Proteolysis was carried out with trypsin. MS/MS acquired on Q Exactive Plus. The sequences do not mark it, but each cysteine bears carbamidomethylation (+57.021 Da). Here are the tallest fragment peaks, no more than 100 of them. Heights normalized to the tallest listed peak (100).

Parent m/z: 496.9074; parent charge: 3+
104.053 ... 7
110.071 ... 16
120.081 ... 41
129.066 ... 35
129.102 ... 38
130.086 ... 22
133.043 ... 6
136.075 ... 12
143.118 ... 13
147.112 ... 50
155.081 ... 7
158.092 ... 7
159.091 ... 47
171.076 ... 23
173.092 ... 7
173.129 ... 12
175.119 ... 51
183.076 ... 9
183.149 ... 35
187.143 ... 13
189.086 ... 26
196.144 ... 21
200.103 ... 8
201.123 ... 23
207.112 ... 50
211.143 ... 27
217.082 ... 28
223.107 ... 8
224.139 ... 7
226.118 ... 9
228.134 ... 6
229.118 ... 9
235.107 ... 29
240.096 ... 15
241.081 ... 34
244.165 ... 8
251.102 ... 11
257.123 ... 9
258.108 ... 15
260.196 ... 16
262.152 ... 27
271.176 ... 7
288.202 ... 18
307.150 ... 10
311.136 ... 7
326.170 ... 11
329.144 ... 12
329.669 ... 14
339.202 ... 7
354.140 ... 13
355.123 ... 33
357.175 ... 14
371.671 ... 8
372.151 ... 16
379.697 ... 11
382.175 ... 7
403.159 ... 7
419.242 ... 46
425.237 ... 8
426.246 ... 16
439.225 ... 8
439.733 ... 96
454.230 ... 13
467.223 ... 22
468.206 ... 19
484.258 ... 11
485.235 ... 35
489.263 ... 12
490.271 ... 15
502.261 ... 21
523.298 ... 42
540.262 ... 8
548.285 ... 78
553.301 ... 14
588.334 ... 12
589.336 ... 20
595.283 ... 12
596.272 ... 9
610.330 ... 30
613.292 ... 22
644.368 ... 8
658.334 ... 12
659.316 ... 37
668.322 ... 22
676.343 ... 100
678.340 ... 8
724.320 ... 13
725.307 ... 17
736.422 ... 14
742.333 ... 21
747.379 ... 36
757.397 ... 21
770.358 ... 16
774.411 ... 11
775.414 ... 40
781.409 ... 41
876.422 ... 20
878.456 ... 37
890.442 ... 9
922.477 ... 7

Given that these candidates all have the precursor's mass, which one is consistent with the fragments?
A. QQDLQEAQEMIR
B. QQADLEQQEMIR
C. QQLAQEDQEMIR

A

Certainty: high, 99%
Fragment ions: 104.053 Imm-M; 158.092 y(1)-NH3; 175.119 y(1); 240.096 b(2)-NH3; 257.123 b(2); 271.176 y(2)-NH3; 288.202 y(2); 311.136 internal-QEA-H2O; 329.144 internal-QEA; 329.669 y(5)-H2O 2+; 354.140 b(3)-H2O; 355.123 b(3)-NH3; 357.175 internal-QDL; 372.151 b(3); 419.242 y(3); 467.223 b(4)-H2O; 468.206 b(4)-NH3; 485.235 b(4); 548.285 y(4); 595.283 b(5)-H2O; 596.272 b(5)-NH3; 613.292 b(5); 658.334 y(5)-H2O; 659.316 y(5)-NH3; 676.343 y(5); 724.320 b(6)-H2O; 725.307 b(6)-NH3; 742.333 b(6); 747.379 y(6); 876.422 y(7)